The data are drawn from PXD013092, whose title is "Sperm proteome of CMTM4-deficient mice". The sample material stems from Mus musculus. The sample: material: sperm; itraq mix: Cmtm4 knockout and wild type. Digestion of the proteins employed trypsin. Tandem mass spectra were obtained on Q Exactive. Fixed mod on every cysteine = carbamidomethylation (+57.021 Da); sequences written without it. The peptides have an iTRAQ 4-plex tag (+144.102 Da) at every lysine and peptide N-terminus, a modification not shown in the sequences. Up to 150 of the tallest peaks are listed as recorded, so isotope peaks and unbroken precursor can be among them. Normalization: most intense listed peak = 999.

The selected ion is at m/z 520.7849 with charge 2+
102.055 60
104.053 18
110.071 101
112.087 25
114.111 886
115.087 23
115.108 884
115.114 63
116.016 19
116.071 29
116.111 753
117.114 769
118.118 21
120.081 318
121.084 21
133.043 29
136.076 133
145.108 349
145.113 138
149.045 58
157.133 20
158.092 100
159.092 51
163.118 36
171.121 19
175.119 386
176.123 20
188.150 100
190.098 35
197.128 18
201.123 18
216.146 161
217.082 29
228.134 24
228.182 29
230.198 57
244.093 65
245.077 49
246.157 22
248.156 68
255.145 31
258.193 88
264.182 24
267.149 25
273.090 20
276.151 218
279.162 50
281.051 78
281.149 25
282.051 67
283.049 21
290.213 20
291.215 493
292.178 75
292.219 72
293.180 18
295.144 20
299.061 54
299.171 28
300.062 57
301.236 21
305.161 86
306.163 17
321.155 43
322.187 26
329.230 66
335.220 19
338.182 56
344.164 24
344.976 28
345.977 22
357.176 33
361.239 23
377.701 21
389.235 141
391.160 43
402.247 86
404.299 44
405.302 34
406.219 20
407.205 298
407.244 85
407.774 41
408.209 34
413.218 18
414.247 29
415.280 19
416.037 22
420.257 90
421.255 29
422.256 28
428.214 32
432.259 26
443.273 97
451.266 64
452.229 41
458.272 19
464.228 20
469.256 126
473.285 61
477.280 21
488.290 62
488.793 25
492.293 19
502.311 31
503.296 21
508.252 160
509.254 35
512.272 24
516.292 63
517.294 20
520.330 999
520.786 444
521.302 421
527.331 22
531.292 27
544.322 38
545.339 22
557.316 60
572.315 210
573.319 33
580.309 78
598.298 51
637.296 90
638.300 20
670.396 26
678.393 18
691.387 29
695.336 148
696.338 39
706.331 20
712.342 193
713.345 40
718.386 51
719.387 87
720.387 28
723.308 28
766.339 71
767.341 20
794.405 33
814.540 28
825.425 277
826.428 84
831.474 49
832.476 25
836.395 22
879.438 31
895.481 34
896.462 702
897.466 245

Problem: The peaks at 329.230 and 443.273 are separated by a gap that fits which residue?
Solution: Peak-to-peak difference 114.043; matches asparagine (N), residue mass 114.043.

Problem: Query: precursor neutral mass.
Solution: 1039.555 Da, i.e. (m/z − 1.00728) × 2.

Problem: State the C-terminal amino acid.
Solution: That is arginine (R).

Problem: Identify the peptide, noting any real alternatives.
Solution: AINEFFR
How sure: very high, 99%
Competing matches: none in contention

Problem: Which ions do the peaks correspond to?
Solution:
imm. E 102.055
imm. R-NH3 112.087
reporter 114.111
reporter 115.108
reporter 115.114
reporter 116.111
reporter 117.114
reporter iso1 118.118
imm. F 120.081
imm. F iso1 121.084
whole tag 145.108
y1-NH3 158.092
y1 175.119
y1 iso1 176.123
a1 188.150
b1 216.146
a2 301.236
y2-NH3 305.161
y2-NH3 iso1 306.163
y2 322.187
b2 329.230
internal INE 357.176
internal NEF 391.160
y6^2+ 413.218
a3 415.280
b3 443.273
y3-NH3 452.229
y3 469.256
precursor-NH3^2+ 512.272
precursor^2+ 520.786
a4 544.322
b4 572.315
b4 iso1 573.319
y4 598.298
a5 691.387
y5 712.342
y5 iso1 713.345
b5 719.387
b5 iso1 720.387
y6 825.425
y6 iso1 826.428

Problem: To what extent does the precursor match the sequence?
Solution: theoretical_mz=520.7859; error=-1.9 ppm.

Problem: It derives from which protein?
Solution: Microfibrillar-associated protein 3-like (Mfap3l, Q9D3X9), residues 185 to 191; the same sequence is also encoded elsewhere (other genes: 1).

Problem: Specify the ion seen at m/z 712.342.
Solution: That's y5 at m/z 712.342, in other words the last 5 residues (NEFFR), charge 1+.

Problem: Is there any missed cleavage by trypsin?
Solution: No.